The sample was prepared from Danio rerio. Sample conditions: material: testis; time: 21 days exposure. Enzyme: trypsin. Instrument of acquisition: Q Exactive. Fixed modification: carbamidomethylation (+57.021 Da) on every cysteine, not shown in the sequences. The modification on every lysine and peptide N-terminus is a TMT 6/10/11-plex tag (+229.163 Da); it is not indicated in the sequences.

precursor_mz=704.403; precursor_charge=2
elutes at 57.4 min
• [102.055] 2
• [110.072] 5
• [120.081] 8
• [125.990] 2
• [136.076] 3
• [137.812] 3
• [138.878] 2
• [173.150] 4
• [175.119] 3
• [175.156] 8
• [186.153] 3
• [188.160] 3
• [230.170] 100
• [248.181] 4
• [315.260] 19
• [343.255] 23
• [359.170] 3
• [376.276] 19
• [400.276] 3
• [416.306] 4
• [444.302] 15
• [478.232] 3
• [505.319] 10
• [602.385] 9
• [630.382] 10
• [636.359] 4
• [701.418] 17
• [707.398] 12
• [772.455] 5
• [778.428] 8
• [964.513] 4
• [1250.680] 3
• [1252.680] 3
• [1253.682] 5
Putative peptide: LTWAAMEK 99%
Explained intensity: 80%
Bonds covered: 7 of 7
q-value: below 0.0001
Source protein: Aldo-keto reductase family 1 member A1-B (akr1a1b, Q568L5)
Taxon: Danio rerio
Observed mass: 1406.791 Da
Order not shown by the fragments: none
Peak identities: 230.170 -> whole tag, 343.255 -> b1, 376.276 -> y1, 315.260 -> a1, 701.418 -> b4, 444.302 -> b2, 707.398 -> y4, 505.319 -> y2, 630.382 -> b3, 602.385 -> a3, 778.428 -> y5, 772.455 -> b5, 636.359 -> y3, 964.513 -> y6, 416.306 -> a2, 359.170 -> int TWA, 102.055 -> immonium E